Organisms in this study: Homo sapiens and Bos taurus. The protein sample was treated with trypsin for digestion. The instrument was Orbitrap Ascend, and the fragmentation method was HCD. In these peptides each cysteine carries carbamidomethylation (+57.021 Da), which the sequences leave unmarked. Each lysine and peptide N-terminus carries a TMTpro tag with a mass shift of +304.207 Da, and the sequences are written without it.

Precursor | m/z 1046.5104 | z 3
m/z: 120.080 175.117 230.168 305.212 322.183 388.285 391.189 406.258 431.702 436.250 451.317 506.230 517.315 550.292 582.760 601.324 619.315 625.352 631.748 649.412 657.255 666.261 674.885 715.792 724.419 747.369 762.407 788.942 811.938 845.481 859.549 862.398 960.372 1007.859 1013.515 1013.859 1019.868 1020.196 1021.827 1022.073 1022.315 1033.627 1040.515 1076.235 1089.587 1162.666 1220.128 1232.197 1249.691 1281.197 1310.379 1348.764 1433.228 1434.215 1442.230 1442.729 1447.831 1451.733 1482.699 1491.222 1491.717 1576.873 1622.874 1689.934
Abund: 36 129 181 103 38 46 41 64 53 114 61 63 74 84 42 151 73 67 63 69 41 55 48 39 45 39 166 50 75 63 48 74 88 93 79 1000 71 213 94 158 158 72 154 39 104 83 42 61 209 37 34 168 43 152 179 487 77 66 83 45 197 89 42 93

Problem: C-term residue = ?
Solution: Arginine, R.

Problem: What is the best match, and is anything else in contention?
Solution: MNS[+79.9663]QDSNTSVLEVVSEKPLSER, 0.99

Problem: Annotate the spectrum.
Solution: 175.117 -> y1; 305.212 -> intact tag; 391.189 -> y3; 436.250 -> b1; 517.315 -> y6^2; 550.292 -> b2; 601.324 -> y5; 619.315 -> b3-H3PO4; 625.352 -> y8^2; 674.885 -> y9^2; 724.419 -> y10^2; 747.369 -> b4-H3PO4; 788.942 -> y11^2; 845.481 -> y12^2; 862.398 -> b5-H3PO4; 960.372 -> b5; 1013.859 -> prec-H3PO4^3; 1033.627 -> y6; 1040.515 -> prec-H2O^3; 1089.587 -> y17^2; 1162.666 -> y7; 1220.128 -> b17-H3PO4^2; 1249.691 -> y8; 1348.764 -> y9; 1433.228 -> b21-H3PO4^2; 1447.831 -> y10; 1576.873 -> y11

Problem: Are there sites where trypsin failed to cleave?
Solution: Zero missed sites.

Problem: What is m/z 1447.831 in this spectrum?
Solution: The ion y10 gives the peak at m/z 1447.831; it corresponds to the last 10 residues (VVSEKPLSER), charge 1+.